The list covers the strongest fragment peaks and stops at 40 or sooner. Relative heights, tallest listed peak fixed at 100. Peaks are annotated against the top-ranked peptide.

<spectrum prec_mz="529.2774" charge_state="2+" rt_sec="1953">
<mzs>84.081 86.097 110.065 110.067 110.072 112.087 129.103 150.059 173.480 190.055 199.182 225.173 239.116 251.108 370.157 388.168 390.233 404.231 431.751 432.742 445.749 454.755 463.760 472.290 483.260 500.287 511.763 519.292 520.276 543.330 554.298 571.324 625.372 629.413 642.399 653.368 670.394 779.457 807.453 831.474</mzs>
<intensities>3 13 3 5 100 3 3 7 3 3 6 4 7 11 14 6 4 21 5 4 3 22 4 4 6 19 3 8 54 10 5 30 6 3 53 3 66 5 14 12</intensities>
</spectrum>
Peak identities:
immonium H: 110.07
b(6): 670.39
prec-H2O++: 520.28
a(6): 642.40
b(5): 571.32
b(8)++: 454.76
b(7)++: 404.23
b(4): 500.29
y(3)-H2O: 370.16
b(7): 807.45
immonium L/I: 86.10
y(2): 251.11
a(5): 543.33
int(HT): 239.12
y(1): 150.06
y(3): 388.17
b(4)-NH3: 483.26
b(5)-NH3: 554.30
a(7): 779.46
a(4): 472.29
b(8)-H2O++: 445.75
immonium R-NH3: 112.09
b(6)-NH3: 653.37
Candidate: RLTEAVHTM
ID confidence: 0.99
Monoisotopic mass: 1056.5386 Da; Error: +1.5 ppm; Matched intensity: 86%; Bond coverage: 5 of 8; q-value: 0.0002; Protein: Dermatan-sulfate epimerase (DSE, Q9UL01); Protein's organism: Homo sapiens; Neutral mass: 1056.540 Da

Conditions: Source organism: Homo sapiens. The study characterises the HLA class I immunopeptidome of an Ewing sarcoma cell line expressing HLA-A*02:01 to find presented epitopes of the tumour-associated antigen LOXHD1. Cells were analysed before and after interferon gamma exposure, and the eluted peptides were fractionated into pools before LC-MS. The sample: run type: fraction series; strain: SK-N-MC expressing HLA-A*02:01; material: cells; health: Ewing sarcoma; treatment: interferon gamma; dose: 100 IU/mL; time: 24 h; extract: HLA class I peptides (bb7.2 immunoprecipitation); fraction: 3. Sample preparation did not include digestion with a protease. The peptide ions were fragmented by HCD; the mass spectrometer was Orbitrap Fusion.